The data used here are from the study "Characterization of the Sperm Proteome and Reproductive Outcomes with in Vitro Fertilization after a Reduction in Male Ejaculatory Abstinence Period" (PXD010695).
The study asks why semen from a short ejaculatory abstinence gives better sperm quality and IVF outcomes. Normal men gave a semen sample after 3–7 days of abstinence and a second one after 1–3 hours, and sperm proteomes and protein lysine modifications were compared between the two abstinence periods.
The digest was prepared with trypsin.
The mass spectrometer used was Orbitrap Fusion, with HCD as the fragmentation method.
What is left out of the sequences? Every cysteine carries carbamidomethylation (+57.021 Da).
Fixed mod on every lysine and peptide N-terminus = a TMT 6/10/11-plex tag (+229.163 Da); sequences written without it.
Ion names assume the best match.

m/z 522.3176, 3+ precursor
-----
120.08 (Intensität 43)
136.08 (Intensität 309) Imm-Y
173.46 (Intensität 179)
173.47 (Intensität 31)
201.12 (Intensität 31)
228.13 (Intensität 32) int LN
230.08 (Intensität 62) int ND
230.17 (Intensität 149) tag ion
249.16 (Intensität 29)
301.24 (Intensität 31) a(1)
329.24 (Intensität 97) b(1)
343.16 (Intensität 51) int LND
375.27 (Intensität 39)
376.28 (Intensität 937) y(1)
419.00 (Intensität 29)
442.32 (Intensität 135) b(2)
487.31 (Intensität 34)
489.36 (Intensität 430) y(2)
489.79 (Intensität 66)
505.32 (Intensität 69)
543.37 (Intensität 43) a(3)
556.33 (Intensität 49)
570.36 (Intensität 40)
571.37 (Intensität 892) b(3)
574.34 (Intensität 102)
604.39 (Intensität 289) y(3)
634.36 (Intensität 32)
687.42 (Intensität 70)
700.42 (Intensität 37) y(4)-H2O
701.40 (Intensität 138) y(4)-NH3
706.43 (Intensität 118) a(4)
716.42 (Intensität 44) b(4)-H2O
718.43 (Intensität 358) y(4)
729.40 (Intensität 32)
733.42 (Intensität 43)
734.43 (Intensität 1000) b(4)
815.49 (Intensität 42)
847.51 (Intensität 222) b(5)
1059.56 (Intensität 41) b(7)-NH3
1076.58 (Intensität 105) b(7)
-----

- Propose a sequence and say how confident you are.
  VLEYLNDLK
Confidence: secure

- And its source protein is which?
  Multiple inositol polyphosphate phosphatase 1 (MINPP1, Q9UNW1), residues 312 to 320.

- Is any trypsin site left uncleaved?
  No, none.

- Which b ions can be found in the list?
  b1, b2, b3, b4, b5 and b7.